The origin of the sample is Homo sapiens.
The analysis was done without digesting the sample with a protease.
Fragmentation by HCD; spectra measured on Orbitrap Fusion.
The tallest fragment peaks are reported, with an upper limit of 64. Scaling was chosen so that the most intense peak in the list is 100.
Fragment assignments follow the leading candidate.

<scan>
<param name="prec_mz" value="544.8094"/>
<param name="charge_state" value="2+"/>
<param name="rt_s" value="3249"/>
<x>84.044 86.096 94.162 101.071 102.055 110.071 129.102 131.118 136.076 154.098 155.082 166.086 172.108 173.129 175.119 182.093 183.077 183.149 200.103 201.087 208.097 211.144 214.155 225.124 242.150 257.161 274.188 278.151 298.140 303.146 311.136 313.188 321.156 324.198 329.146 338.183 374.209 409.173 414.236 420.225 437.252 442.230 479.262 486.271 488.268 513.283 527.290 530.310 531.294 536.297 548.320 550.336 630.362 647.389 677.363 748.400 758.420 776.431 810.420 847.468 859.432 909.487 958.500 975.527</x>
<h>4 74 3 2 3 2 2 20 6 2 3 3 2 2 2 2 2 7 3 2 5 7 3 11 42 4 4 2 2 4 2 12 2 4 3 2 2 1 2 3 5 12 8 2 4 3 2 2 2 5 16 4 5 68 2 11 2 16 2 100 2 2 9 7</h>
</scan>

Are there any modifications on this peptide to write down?
No, none to report.

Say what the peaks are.
274.188 [y(2)]; 437.252 [y(3)]; 550.336 [y(4)]; 647.389 [y(5)]; 324.198 [y(5)++]; 776.431 [y(6)]; 847.468 [y(7)]; 975.527 [y(8)]; 488.268 [y(8)++]; 242.150 [b(2)]; 313.188 [b(3)]; 442.230 [b(4)]; 486.271 [b(8)++]; 257.161 [y(2)-NH3]; 420.225 [y(3)-NH3]; 630.362 [y(5)-NH3]; 758.420 [y(6)-H2O]; 958.500 [y(8)-NH3]; 479.262 [y(8)-H2O++]; 225.124 [b(2)-NH3]; 214.155 [a(2)]; 414.236 [a(4)]; 536.297 [prec-NH3++]; 172.108 [QA-CO internal]; 183.077 [AE-H2O internal]; 183.149 [PL-CO internal]; 200.103 [QA internal]; 201.087 [AE internal]; 211.144 [PL internal]; 298.140 [AEP internal]; 311.136 [QAE-H2O internal]; 329.146 [QAE internal]; 374.209 [PLY internal]; 530.310 [PLYR internal]; 84.044 [E-H2O immonium]; 86.096 [L/I immonium]; 101.071 [Q immonium]; 102.055 [E immonium]; 136.076 [Y immonium]

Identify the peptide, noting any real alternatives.
IQAEPLYRV
How sure: 0.99

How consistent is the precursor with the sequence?
theoretical_mz=544.8086; error=+1.5 ppm.

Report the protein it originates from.
Microtubule-associated protein 1A (MAP1A, P78559), residues 171 to 179.